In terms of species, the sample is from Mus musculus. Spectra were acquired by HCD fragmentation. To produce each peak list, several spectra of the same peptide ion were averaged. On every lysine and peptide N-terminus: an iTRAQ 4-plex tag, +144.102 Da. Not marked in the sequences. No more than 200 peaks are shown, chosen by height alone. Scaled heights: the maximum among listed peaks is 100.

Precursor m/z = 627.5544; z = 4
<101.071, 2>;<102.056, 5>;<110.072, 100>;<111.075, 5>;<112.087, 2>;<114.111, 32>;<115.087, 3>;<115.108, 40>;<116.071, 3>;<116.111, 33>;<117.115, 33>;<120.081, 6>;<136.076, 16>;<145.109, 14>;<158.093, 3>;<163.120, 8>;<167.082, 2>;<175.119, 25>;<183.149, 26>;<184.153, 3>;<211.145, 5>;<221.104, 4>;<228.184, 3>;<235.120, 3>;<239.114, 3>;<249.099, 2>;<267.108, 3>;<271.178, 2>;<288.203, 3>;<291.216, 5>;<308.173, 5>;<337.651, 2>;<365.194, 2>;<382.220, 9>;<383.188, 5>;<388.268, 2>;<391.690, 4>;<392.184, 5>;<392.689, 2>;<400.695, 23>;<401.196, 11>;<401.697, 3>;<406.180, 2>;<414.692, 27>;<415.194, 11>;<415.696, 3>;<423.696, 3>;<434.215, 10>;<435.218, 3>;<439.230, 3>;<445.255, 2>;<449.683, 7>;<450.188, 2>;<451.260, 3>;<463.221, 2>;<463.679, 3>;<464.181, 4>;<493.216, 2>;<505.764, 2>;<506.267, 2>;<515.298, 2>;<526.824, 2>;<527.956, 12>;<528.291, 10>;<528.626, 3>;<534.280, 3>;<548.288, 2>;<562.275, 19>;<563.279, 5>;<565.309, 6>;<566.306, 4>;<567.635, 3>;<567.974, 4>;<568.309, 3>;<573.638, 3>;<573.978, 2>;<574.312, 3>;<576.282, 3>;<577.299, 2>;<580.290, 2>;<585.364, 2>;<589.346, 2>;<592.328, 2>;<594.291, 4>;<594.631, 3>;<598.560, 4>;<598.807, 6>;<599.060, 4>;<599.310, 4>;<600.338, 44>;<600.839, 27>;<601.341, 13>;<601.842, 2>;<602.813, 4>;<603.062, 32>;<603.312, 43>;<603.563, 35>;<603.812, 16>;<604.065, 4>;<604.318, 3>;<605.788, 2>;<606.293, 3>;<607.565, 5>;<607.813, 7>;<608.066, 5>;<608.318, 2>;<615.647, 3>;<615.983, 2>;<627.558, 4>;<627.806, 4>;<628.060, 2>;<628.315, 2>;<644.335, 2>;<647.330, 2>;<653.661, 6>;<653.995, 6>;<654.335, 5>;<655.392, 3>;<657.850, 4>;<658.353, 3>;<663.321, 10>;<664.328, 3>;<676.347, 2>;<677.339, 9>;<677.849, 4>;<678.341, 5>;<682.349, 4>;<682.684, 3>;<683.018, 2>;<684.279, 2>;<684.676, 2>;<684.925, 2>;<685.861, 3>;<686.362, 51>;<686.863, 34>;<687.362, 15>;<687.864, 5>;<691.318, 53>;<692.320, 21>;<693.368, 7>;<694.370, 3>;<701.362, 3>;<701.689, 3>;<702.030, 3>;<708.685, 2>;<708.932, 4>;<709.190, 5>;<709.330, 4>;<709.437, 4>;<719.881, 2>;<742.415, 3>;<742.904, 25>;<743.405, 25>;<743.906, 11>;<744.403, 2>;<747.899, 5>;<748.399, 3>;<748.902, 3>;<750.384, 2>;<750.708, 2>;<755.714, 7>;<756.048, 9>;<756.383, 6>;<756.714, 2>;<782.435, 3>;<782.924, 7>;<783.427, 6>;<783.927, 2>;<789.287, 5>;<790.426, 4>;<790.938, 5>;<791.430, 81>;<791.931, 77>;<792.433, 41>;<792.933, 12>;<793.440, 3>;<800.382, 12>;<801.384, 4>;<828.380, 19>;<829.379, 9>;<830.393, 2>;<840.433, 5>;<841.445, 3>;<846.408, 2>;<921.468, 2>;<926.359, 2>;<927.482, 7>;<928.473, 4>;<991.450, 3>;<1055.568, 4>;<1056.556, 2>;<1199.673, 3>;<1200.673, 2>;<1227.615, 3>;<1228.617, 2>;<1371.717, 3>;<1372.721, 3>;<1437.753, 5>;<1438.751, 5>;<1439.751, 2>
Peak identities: y1 +R (175.119); y2 +I (288.203); y4 +NY (565.309); y5 +Q (693.368); y6 +F (840.433); y8 +KS (1199.673); y8++ (600.338); y9++ +D (657.850); y10 +G (1371.717); y10++ (686.362); y11++ +I (742.904); y12++ +P (791.430); y12+++ (527.956); y13+++ +H (573.638); b1 +Y (308.173); b2 +G (365.194); b5 +S(ph)QE (789.287); b6 +H (926.359); b6++ (463.679); y1-NH3 (158.093); y2-NH3 (271.178); y4-NH3 (548.288); y5-NH3 (676.347); y12-NH3++ (782.924); b3-H3PO4 (434.215); b4-H3PO4 (562.275); b5-H3PO4 (691.318); b6-H3PO4 (828.380); b6-H3PO4++ (414.692); b7-H3PO4++ (463.221); b10-H3PO4++ (605.788); precursor-H3PO4++++ (603.062); precursor++++ (627.558); PI-CO internal (183.149); PI internal (211.145); HP internal (235.120); EH-CO internal (239.114); EH-H2O internal (249.099); EH internal (267.108); PIGD internal (383.188); GDK internal (445.255); PIGDK internal (655.392); PIGDKS internal (742.415); immonium Q (101.071); immonium E (102.056); immonium H (110.072); immonium R-NH3 (112.087); immonium F (120.081); immonium Y (136.076); tag ion (145.109); tag reporter (114.111); tag reporter (115.108); tag reporter (116.111); tag reporter (117.115); immonium H M+1 (111.075); PI-CO internal M+1 (184.153); b6-H3PO4++ M+1 (415.194); b6-H3PO4++ M+2 (415.696); b3-H3PO4 M+1 (435.218); y12+++ M+1 (528.291); y12+++ M+2 (528.626); b4-H3PO4 M+1 (563.279); y4 M+1 (566.306); y13+++ M+1 (573.978); y13+++ M+2 (574.312); y8++ M+1 (600.839); y8++ M+2 (601.341); y8++ M+3 (601.842); precursor-H3PO4++++ M+1 (603.312); precursor-H3PO4++++ M+2 (603.563); precursor-H3PO4++++ M+3 (603.812); b10-H3PO4++ M+1 (606.293); precursor++++ M+1 (627.806); precursor++++ M+2 (628.060); precursor++++ M+3 (628.315); y9++ M+1 (658.353); y10++ M+1 (686.863); y10++ M+2 (687.362); y10++ M+3 (687.864); b5-H3PO4 M+1 (692.320); y5 M+1 (694.370); y11++ M+1 (743.405); y11++ M+2 (743.906); y11++ M+3 (744.403); y12-NH3++ M+1 (783.427); y12-NH3++ M+2 (783.927); y12++ M+1 (791.931); y12++ M+2 (792.433); y12++ M+3 (792.933); b6-H3PO4 M+1 (829.379); b6-H3PO4 M+2 (830.393); y6 M+1 (841.445); y8 M+1 (1200.673); y10 M+1 (1372.721)
Interpretation: YGS(ph)QEHPIGDKSFQNYIR (secure)
Modifications: phosphorylation on S3 | Calculated monoisotopic mass: 2506.1886 Da | Explained intensity: 75% | Backbone bonds with an ion: 13 of 17 | Residues the ladder does not order: S3-E5, K11-S12, N15-Y16